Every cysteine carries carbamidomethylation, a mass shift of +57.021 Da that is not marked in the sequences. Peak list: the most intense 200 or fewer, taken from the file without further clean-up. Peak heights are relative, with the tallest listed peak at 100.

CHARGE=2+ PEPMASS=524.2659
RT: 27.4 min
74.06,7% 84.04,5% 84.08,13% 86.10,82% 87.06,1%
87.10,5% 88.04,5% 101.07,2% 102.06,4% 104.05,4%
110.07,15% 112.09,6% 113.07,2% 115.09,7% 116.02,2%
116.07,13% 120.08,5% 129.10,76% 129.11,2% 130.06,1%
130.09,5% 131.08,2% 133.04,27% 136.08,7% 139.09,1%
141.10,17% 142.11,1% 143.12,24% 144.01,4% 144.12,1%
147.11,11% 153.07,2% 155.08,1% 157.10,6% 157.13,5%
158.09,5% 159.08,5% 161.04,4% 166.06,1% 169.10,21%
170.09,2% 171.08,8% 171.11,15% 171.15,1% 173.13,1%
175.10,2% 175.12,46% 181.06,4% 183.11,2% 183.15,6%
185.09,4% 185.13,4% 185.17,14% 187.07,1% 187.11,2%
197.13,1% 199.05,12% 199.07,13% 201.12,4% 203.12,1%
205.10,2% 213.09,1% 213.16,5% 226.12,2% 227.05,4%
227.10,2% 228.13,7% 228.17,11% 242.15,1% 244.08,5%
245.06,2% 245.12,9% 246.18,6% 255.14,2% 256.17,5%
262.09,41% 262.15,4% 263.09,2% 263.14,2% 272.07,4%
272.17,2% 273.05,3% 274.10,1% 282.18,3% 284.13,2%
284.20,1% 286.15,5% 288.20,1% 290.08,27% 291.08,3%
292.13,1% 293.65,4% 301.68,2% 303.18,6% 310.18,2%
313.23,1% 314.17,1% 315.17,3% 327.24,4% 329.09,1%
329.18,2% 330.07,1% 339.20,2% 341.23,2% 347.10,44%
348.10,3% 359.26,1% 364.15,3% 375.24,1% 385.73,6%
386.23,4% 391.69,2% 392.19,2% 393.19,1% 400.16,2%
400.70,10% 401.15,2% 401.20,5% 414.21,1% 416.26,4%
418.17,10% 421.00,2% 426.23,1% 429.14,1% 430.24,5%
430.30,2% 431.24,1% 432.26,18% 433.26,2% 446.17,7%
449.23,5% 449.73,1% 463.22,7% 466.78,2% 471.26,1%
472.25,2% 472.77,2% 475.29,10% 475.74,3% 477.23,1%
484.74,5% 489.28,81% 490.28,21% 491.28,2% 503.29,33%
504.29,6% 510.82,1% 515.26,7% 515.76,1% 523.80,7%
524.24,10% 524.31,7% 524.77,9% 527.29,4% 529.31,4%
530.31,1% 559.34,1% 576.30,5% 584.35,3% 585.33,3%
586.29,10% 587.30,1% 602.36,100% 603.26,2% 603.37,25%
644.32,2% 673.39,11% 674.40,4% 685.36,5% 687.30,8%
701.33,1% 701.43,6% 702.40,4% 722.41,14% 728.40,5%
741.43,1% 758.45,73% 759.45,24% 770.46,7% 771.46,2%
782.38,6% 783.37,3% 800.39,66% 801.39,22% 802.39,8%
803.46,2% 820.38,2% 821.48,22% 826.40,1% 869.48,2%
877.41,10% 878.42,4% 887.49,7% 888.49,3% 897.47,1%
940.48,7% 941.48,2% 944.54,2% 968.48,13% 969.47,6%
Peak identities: y(1)+ +R (175.12) | y(2)+ +Q (303.18) | y(3)+ +L (416.26) | y(4)+ +S (503.29) | y(5)+ +V (602.36) | y(5)++ (301.68) | y(6)+ +V (701.43) | y(7)+ +G (758.45) | y(8)+ +E (887.49) | b(2)+ +CE (290.08) | b(3)+ +G (347.10) | b(4)+ +V (446.17) | y(1)-NH3+ (158.09) | y(2)-NH3+ (286.15) | y(5)-H2O+ (584.35) | y(5)-NH3+ (585.33) | y(7)-NH3+ (741.43) | y(8)-H2O+ (869.48) | b(2)-H2O+ (272.07) | b(3)-H2O+ (329.09) | a(1)+ (133.04) | a(2)+ (262.09) | a(4)+ (418.17) | precursor-H2O++ (515.26) | precursor-NH3++ (515.76) | internal GVV (256.17) | internal SLQ (329.18) | immonium E-H2O (84.04) | immonium L/I (86.10) | immonium Q (101.07) | immonium E (102.06) | immonium R-NH3 (112.09) | immonium R (129.11) | immonium L/I M+1 (87.10) | a(2)+ M+1 (263.09) | b(2)+ M+1 (291.08) | b(3)+ M+1 (348.10) | y(4)+ M+1 (504.29) | y(5)+ M+1 (603.37) | y(7)+ M+1 (759.45) | y(8)+ M+1 (888.49)
Sequences that fit: {"CEGVVSLQR": 0.99}
PTMs: only the fixed ones | Calculated monoisotopic mass: 1046.5179 Da | Error: -0.6 ppm | Species: Frankia alni | Observed mass: 1046.517 Da | Order not shown by the fragments: none
Apparently also in the isolation window: VKVYEAIVK (2+), giving y(1)+ (147.11) | b(2)+ (228.17) | y(2)+ (246.18) | b(3)+ (327.24) | y(3)+ (359.26) | y(6)+ (722.41) | b(7)+ (803.46) | y(7)+ (821.48)

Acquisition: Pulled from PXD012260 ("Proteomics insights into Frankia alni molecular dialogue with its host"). This one is from Frankia alni ACN14a. Recorded for this sample: strain: ACN14a. Proteolytic enzyme: trypsin. The experiment used Q Exactive as its mass spectrometer.